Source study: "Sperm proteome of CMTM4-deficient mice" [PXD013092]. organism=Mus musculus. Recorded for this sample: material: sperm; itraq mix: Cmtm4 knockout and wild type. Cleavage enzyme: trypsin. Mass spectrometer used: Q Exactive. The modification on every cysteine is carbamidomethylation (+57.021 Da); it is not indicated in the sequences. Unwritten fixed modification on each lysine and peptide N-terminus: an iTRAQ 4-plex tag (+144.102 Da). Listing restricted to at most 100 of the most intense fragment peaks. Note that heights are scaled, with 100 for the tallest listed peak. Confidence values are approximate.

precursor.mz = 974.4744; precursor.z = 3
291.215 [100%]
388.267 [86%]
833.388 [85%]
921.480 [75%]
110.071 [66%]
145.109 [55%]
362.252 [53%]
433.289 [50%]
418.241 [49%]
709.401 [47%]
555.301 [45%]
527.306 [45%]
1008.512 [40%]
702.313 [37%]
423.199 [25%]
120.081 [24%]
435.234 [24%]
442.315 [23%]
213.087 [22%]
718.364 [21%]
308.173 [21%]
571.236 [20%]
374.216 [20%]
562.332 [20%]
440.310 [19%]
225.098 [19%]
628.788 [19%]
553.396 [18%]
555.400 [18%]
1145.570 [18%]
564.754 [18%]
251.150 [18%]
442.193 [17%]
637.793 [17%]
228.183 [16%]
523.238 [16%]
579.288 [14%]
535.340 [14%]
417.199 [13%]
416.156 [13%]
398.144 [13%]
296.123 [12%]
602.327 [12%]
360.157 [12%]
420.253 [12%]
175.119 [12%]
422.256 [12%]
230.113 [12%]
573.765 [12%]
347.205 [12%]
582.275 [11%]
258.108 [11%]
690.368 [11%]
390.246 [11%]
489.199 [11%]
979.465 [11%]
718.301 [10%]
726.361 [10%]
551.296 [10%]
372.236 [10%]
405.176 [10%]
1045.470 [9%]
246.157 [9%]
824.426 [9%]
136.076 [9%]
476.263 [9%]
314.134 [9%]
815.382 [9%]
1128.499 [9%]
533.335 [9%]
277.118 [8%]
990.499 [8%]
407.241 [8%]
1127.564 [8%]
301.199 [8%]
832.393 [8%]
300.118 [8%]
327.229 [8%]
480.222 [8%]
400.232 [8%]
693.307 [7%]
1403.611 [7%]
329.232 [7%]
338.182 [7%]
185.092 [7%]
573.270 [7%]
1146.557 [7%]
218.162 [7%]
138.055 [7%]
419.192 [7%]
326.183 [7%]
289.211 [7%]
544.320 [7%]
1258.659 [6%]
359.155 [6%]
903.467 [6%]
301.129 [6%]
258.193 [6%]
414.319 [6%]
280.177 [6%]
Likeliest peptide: TTAHYDPDTQEFILHSPDFEAAK, confident, 99%
PTMs: only the fixed ones
Elemental formula: C126[13C]6H193N31[15N]2O42
From protein: Peroxisomal acyl-coenzyme A oxidase 3 (Acox3, Q9EPL9)
Order not shown by the fragments: P7-D8, F12-I13
Peak assignments: 291.215 is y(1), 362.252 is y(2), 433.289 is y(3), 562.332 is y(4), 709.401 is y(5), 824.426 is y(6), 921.480 is y(7), 1008.512 is y(8), 1145.570 is y(9), 1258.659 is y(10), 246.157 is b(1), 347.205 is b(2), 418.241 is b(3), 555.301 is b(4), 718.364 is b(5), 833.388 is b(6), 417.199 is b(6)(2+), 1045.470 is b(8), 523.238 is b(8)(2+), 573.765 is b(9)(2+), 637.793 is b(10)(2+), 1403.611 is b(11), 702.313 is b(11)(2+), 832.393 is b(13)(2+), 544.320 is y(4)-H2O, 903.467 is y(7)-H2O, 990.499 is y(8)-H2O, 1127.564 is y(9)-H2O, 400.232 is b(3)-H2O, 815.382 is b(6)-H2O, 1128.499 is b(9)-H2O, 564.754 is b(9)-H2O(2+), 628.788 is b(10)-H2O(2+), 693.307 is b(11)-H2O(2+), 218.162 is a(1), 390.246 is a(3), 527.306 is a(4), 690.368 is a(5), 185.092 is int SP, 213.087 is int DP, 225.098 is int HS, 230.113 is int TQ, 251.150 is int LH, 258.108 is int QE, 277.118 is int EF, 296.123 is int PDT-H2O, 300.118 is int SPD, 301.129 is int HY, 314.134 is int PDT, 338.182 is int LHS, 359.155 is int TQE, 360.157 is int PDF, 405.176 is int QEF, 416.156 is int HYD, 419.192 is int FEAA, 435.234 is int LHSP, 442.193 is int PDTQ, 489.199 is int PDFE, 571.236 is int PDTQE, 718.301 is int PDTQEF, 110.071 is immonium H, 120.081 is immonium F, 136.076 is immonium Y, 145.109 is cleaved tag